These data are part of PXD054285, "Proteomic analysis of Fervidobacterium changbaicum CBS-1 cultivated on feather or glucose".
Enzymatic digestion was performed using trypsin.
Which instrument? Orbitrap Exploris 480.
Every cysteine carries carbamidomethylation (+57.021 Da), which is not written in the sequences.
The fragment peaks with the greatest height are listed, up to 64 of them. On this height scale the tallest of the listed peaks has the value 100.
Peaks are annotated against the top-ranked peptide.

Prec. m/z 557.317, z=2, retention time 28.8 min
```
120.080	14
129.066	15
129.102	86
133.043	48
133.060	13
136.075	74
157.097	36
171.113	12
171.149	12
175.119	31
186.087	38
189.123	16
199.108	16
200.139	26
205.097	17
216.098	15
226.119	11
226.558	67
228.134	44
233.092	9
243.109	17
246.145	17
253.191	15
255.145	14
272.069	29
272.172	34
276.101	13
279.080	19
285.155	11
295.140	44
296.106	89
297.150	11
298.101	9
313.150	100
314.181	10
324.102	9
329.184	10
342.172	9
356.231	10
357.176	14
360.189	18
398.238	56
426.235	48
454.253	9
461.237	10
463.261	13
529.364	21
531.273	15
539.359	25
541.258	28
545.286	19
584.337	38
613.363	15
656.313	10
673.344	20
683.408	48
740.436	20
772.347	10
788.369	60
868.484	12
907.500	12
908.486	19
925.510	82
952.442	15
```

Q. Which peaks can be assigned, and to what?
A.
  189.123 y2+ +VA
  246.145 y3+ +G
  356.231 b3+ +KVQ
  584.337 b5+ +EV
  683.408 b6+ +V
  740.436 b7+ +G
  868.484 b8+ +Q
  925.510 b9+ +G
  463.261 b9++
  171.113 y2-H2O+
  228.134 y3-H2O+
  357.176 y4-NH3+
  426.235 b8-NH3++
  907.500 b9-H2O+
  908.486 b9-NH3+
  454.253 b9-H2O++
  243.109 GQG internal
  285.155 VGQ internal

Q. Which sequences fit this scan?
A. KVQEVVGQGVA (confidence 0.99)

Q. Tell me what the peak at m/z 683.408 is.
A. Identity of m/z 683.408: b6+ - the first 6 residues (KVQEVV), charge 1+.

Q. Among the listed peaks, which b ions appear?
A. b3, b5, b6, b7, b8 and b9.